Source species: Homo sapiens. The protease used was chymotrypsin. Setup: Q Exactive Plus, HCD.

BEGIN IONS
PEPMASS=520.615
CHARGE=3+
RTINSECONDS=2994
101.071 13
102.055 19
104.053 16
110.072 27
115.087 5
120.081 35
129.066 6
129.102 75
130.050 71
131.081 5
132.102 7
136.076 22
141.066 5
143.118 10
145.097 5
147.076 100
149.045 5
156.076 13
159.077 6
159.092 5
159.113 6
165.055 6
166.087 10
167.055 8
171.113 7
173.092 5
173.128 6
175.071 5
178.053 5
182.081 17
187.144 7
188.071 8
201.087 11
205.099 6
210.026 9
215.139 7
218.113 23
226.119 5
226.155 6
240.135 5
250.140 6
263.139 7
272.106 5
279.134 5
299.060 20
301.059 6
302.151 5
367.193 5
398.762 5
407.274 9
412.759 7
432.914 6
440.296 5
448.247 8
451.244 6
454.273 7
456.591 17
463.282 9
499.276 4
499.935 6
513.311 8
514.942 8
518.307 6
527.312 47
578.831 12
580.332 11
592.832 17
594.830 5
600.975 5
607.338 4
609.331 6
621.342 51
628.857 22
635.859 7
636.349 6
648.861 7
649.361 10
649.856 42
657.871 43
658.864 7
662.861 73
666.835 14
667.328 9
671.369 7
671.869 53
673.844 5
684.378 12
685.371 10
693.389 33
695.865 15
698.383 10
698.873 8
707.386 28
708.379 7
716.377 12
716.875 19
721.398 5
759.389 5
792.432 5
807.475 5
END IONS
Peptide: ARRDVLITQMGTAQ (0.99)
Mods: none | Formula: C64H114N22O21S | Calculated monoisotopic mass: 1558.8250 Da | Explained intensity: 44% | Bonds covered: 8 of 13 | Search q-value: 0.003 | Source protein: Protein bassoon (BSN, Q9UPA5) | Observed mass: 1558.823 Da | Peptide ends: one end was not made by the enzyme | Residues the ladder does not order: A1-D4, V5-I7
Fragment assignments: [(101.071, "imm Q"), (104.053, "imm M"), (129.066, "y1-H2O"), (130.050, "y1-NH3"), (131.081, "GT-CO internal"), (141.066, "GT-H2O internal"), (145.097, "TA-CO internal"), (147.076, "y1"), (159.077, "GT internal"), (173.092, "TA internal"), (187.144, "IT-CO internal"), (201.087, "y2-NH3"), (215.139, "IT internal"), (218.113, "y2"), (250.140, "b4^2+"), (412.759, "b7^2+"), (454.273, "b8-H2O^2+"), (463.282, "b8^2+"), (499.276, "b4"), (514.942, "parent-NH3^3+"), (518.307, "b9-H2O^2+"), (527.312, "b9^2+"), (580.332, "b5-H2O"), (592.832, "b10^2+"), (621.342, "b11^2+"), (662.861, "b12-H2O^2+"), (671.869, "b12^2+"), (698.383, "b13-H2O^2+"), (698.873, "b13-NH3^2+"), (707.386, "b13^2+")]